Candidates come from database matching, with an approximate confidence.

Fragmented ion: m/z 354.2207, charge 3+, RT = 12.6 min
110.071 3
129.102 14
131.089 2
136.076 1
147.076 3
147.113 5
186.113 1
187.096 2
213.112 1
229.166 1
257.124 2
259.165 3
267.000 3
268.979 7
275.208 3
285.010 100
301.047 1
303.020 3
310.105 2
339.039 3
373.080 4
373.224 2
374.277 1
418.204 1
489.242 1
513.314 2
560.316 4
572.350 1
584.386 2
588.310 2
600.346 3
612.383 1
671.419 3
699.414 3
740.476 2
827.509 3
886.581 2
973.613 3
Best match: SSSRAVVVKK
Confidence: 90%
Other possibilities: none found
PTMs: none
Bond coverage: 8 of 9
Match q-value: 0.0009
Neutral mass: 1059.640 Da
Order not fixed by the main ion series: S3-R4
Assignments: y1-H2O 129.102, y1 147.113, a6 560.316, y2 275.208, y9 973.613, a2 147.076, y8 886.581, b6 588.310, b5 489.242, y3 374.277, b4 418.204

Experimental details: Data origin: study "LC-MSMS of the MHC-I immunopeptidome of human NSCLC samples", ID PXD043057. The sample comes from Homo sapiens. Experimental condition: material: lung tumor tissue; clinical group: non-small cell lung carcinoma; extract: MHC class I immunoprecipitation (W6/32), eluted peptides. Enzyme field: none; sample not digested. Mass spectrometer used: orbitrap.